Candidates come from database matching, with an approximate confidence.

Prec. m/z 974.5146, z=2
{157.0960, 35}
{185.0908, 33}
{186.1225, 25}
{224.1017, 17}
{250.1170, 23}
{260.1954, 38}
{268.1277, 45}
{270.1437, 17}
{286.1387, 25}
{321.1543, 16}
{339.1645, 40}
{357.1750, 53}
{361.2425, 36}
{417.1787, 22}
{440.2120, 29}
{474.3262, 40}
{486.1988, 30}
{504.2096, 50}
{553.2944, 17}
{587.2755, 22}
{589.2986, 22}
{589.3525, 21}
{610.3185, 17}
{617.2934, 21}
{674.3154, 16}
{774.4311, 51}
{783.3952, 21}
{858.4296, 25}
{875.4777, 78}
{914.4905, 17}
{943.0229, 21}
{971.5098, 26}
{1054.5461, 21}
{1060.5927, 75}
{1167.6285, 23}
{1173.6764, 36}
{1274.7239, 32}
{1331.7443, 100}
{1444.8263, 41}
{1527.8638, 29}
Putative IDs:
1) SPTAM(ox)LGTIK(cam)TGQDLTIK	90%
Monoisotopic mass: 1947.0347 Da | Mass error: -10.3 ppm | Backbone bonds with an ion: 14 of 17 | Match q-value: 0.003 | Taxon: Flavobacterium johnsoniae
Annotated peaks:
157.0960: a2
185.0908: b2
260.1954: y2
268.1277: b3-H2O
270.1437: internal PTA
286.1387: b3
339.1645: b4-H2O
357.1750: b4
361.2425: y3
417.1787: internal PTAM(ox)
440.2120: b5-CH4SO
474.3262: y4
486.1988: b5-H2O
504.2096: b5
553.2944: b6-CH4SO
589.2986: a6
589.3525: y5
610.3185: b7-CH4SO
617.2934: b6
674.3154: b7
774.4311: y7
875.4777: y8
1060.5927: y9
1167.6285: b12-CH4SO
1173.6764: y10
1274.7239: y11
1331.7443: y12
1444.8263: y13
1527.8638: y14-CH4SO

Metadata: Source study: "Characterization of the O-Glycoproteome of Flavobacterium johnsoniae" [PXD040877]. Species sampled: Flavobacterium johnsoniae UW101. Experimental condition: strain: UW101; material: soluble fraction; extract: SDS-PAGE gel bands, trypsin digest. Proteins were digested with trypsin. Instrument used: Orbitrap Fusion Lumos.